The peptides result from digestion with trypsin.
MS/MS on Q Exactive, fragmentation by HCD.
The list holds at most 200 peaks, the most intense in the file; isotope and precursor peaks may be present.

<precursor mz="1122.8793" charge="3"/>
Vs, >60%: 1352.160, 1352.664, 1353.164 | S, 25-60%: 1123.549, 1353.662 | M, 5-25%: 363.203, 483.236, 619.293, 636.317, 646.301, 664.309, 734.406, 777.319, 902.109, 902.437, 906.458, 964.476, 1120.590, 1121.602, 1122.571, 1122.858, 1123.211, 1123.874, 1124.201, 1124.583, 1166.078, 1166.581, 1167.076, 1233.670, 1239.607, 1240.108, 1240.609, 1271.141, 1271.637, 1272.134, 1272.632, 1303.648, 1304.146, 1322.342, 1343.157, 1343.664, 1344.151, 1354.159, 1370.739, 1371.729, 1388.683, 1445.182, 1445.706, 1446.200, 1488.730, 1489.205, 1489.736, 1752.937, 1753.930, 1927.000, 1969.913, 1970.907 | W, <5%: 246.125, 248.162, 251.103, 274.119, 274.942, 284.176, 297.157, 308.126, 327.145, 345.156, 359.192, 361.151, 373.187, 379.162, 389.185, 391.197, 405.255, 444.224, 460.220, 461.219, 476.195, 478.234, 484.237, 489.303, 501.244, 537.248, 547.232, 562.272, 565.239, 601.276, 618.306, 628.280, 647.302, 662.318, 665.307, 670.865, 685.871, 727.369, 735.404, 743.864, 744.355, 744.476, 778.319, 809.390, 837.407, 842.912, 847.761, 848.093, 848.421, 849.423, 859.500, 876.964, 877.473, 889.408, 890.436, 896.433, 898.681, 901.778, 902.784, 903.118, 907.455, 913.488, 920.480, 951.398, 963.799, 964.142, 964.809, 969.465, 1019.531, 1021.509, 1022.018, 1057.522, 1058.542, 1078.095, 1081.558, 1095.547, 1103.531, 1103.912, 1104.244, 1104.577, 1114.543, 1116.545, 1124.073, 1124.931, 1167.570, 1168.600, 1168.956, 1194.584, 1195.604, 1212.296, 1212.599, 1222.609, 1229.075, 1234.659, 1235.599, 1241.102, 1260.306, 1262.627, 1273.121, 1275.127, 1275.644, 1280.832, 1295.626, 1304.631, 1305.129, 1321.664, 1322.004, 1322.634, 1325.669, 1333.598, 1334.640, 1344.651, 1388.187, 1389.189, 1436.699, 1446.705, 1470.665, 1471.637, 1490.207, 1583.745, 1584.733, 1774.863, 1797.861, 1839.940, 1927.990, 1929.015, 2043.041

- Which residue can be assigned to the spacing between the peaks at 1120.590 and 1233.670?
  It works out to 113.080, which fits leucine or isoleucine (L/I) (residue mass 113.084).

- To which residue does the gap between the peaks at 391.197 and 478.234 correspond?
  Here the gap is 87.037, a match for serine (S) with its residue mass of 87.032.

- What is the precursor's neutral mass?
  3365.616 Da, where the mass equals 3 times (m/z − 1.00728).

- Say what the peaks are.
  248.16: y2 +TK
489.30: y4 +LQ
734.41: y7 +GST
849.42: y8 +D
906.46: y9 +G
1019.53: y10 +L
1120.59: y11 +T
1233.67: y12 +I
1370.74: y13 +H
685.87: y13(2+)
1752.94: y16 +PWV
876.96: y16(2+)
1839.94: y17 +S
920.48: y17(2+)
1927.00: y18 +S
1021.51: y19(2+) +D
1166.08: y22(2+) +SMA
1239.61: y23(2+) +F
1275.13: y24(2+) +A
1303.65: y25(2+) +G
1352.16: y26(2+) +P
1445.18: y27(2+) +W
1488.73: y28(2+) +S
391.20: b4
478.23: b5 +S
664.31: b6 +W
889.41: b9 +PGA
359.19: y3-NH3
1343.16: y26-H2O(2+)
1436.70: y27-NH3(2+)
373.19: b4-H2O
460.22: b5-H2O
646.30: b6-H2O
363.20: a4
636.32: a6
246.13: internal-SW-CO
251.10: internal-YS
274.12: internal-SW
308.13: internal-GYS
647.30: b6-H2O+i
665.31: b6+i
735.40: y7+i
877.47: y16(2+)+i
907.46: y9+i
1022.02: y19(2+)+i
1121.60: y11+i
1166.58: y22(2+)+i
1167.08: y22(2+)+2i
1167.57: y22(2+)+3i
1240.11: y23(2+)+i
1240.61: y23(2+)+2i
1241.10: y23(2+)+3i
1304.15: y25(2+)+i
1343.66: y26-H2O(2+)+i
1352.66: y26(2+)+i
1353.16: y26(2+)+2i
1353.66: y26(2+)+3i
1753.93: y16+i
1927.99: y18+i

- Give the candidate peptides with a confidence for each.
  AVGYSWPGAFSMADSSPWVHITLGDGSTLQTK
Certainty: secure, 99%

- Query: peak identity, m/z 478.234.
  The identity of the m/z 478.234 peak is b5: the first 5 residues (AVGYS), charge 1+.

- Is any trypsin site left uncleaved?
  No.

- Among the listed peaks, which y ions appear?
  y2, y4, y7, y8, y9, y10, y11, y12, y13, y16, y17, y18, y19, y22, y23, y24, y25, y26, y27 and y28.

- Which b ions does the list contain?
  b4, b5, b6 and b9.